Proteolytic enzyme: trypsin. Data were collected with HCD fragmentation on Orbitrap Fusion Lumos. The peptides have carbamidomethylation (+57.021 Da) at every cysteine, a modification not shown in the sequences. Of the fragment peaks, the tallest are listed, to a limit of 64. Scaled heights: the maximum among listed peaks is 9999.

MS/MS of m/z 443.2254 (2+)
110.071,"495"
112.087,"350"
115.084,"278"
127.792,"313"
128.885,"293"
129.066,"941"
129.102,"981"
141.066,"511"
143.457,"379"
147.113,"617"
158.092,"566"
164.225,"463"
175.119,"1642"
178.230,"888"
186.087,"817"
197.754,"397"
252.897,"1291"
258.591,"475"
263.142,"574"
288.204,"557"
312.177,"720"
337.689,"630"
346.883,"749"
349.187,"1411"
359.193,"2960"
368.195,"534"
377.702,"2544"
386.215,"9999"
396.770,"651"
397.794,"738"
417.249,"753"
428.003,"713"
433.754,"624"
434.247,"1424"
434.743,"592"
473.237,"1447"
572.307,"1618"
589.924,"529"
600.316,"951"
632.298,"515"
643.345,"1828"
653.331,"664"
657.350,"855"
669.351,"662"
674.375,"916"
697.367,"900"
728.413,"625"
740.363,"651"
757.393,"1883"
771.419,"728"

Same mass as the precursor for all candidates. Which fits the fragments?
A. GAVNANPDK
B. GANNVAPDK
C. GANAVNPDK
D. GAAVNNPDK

C (GANAVNPDK). b and y ions matched in the spectrum: 5 for A, 5 for B, 7 for C and 5 for D.

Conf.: 99%
Interpreted peaks: 129.066 b2; 129.102 y1-H2O; 147.113 y1; 359.193 y3; 473.237 y4; 572.307 y5; 643.345 y6; 740.363 y7-NH3; 757.393 y7